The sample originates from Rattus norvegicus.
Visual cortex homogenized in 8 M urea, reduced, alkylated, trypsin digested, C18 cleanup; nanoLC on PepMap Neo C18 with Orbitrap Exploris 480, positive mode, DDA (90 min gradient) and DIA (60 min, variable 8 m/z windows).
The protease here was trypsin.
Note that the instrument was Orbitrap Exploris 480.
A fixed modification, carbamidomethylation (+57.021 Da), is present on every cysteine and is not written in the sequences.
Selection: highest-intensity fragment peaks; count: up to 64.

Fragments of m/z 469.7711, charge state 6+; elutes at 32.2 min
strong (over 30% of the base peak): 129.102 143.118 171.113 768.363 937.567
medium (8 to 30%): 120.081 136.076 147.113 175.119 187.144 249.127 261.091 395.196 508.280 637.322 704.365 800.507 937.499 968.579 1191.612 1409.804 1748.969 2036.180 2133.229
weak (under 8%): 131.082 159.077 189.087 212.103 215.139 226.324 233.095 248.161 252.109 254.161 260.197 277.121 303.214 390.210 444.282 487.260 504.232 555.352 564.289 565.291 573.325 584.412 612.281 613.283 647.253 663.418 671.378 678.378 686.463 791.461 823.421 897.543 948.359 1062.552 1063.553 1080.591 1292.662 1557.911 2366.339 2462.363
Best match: RPPPPRPVAPPARPAPPQRPPPPSGAR, probability 0.90
Mods: none; Elemental formula: C127H205N43O30; Error: -0.3 ppm; Explained intensity: 10%; Bond coverage: 11 of 26; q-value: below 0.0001; Protein match: Synaptojanin-1 (Synj1, Q62910); Taxon: Rattus norvegicus
Annotation:
175.12	y1
2036.18	b19
1748.97	y17
968.58	b9
2133.23	b20
1557.91	b15
254.16	b2
487.26	y5
897.54	b8
2366.34	y23
390.21	y4